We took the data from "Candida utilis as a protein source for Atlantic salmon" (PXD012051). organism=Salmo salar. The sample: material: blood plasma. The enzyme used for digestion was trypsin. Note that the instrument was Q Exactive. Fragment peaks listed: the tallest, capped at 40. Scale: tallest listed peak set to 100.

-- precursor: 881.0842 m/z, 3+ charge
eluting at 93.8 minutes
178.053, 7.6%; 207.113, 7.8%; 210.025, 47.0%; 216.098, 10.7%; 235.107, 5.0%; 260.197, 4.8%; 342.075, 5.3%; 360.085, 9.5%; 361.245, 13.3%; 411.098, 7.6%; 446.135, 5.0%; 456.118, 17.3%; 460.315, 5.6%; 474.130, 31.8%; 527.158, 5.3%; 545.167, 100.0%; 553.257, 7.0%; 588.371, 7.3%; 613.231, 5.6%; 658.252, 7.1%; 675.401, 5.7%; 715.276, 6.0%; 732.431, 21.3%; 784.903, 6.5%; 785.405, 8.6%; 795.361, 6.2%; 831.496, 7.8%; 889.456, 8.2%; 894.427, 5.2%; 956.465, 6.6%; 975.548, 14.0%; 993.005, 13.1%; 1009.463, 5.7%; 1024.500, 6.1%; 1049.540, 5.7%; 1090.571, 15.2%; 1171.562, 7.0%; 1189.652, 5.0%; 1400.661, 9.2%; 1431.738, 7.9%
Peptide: C[Pyro-carbamidomethyl]DTNALGMNIHNQVDGSVGSGAVTIK
Probability correct: 70%
Runners-up: other - 30%
Measured neutral mass: 2640.231 Da
Fragment ions: [(260.197, "y2+"), (361.245, "y3+"), (460.315, "y4+"), (588.371, "y6+"), (675.401, "y7+"), (732.431, "y8+"), (831.496, "y9+"), (975.548, "y11+"), (1090.571, "y12+"), (1189.652, "y13+"), (1431.738, "y15+"), (784.903, "y16++"), (360.085, "b3+"), (474.130, "b4+"), (545.167, "b5+"), (658.252, "b6+"), (715.276, "b7+"), (889.456, "y18-H2O++"), (342.075, "b3-H2O+"), (456.118, "b4-H2O+"), (527.158, "b5-H2O+"), (446.135, "a4+"), (216.098, "internal TN"), (785.405, "y16++ isotope")]